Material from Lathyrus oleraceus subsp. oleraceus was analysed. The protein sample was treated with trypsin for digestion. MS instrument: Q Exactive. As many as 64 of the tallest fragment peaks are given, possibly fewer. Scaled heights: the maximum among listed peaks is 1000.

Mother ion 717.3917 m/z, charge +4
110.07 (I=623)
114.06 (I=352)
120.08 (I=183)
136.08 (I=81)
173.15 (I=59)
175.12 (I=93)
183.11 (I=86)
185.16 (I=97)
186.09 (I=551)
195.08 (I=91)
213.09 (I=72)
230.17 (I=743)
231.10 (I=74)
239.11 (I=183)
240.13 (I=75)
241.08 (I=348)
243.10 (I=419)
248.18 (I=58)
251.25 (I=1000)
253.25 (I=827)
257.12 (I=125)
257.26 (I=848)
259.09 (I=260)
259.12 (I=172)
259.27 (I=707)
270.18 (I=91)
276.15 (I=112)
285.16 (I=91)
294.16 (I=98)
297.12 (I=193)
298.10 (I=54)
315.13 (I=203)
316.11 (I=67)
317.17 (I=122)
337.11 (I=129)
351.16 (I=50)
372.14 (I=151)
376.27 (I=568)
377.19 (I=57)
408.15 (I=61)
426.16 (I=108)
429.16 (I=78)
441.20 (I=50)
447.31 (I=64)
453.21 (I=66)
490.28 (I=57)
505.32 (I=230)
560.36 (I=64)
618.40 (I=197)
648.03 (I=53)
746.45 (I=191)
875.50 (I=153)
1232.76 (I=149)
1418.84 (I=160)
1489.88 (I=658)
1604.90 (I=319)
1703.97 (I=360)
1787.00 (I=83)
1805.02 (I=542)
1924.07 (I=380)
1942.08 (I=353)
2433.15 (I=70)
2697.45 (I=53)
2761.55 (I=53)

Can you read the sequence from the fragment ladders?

Precursor: m/z 717.3917; charge: 4+; neutral mass: 2865.538 Da.

Reading the y ions from the C-terminus, with water plus a proton (19.018) as the start:
y1 376.27: +357.25 = K(+229.16)
y2 505.32: +129.05 = E
y3 618.40: +113.08 = L/I
y4 746.45: +128.05 = Q
y5 875.50: +129.05 = E
y6 1232.76: +357.26 = K(+229.16)
y7 1418.84: +186.08 = W
y8 1489.88: +71.04 = A
y9 1604.90: +115.02 = D
y10 1703.97: +99.07 = V
y11 1805.02: +101.05 = T
y12 1942.08: +137.06 = H
Difference between MH+ and the last y ion: 924.46 = residues left unassigned

b series from the N-terminal end, starting value H+ (1.007):
b1 114.06: +113.05 = A with the terminal +42.01
b2 243.10: +129.04 = E
b3 372.14: +129.04 = E
b4 429.16: +57.02 = G

From b 429.16, y 1942.08 and the neutral mass: 496.31 = residues left unassigned

These singly charged ions give only part of the sequence: [Acetyl]-AEEG<496.31>HTVDAWK[TMT6plex]EQLEK[TMT6plex]. Read L as L or I.

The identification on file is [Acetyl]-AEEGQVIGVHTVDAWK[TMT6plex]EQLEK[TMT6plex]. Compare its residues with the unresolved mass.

Gap 496.31 -> QVIGV (496.301)
The whole peptide comes to 2865.528 Da, against 2865.538 measured.

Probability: 0.99
Peak labels: y1 376.27; y2 505.32; y3 618.40; y4 746.45; y5 875.50; y6 1232.76; y7 1418.84; y8 1489.88; y9 1604.90; y10 1703.97; y11 1805.02; y12 1942.08; y12³⁺ 648.03; b1 114.06; b2 243.10; b3 372.14; b4 429.16; y11-H2O 1787.00; y12-H2O 1924.07; GQ internal 186.09; EE-CO internal 231.10; HT internal 239.11; EE-H2O internal 241.08; EE internal 259.09; VIG internal 270.18; GQV internal 285.16; GVH internal 294.16; EGQ-H2O internal 297.12; EEG-H2O internal 298.10; EGQ internal 315.13; EEG internal 316.11; HTVD internal 453.21; imm. H 110.07; tag ion 230.17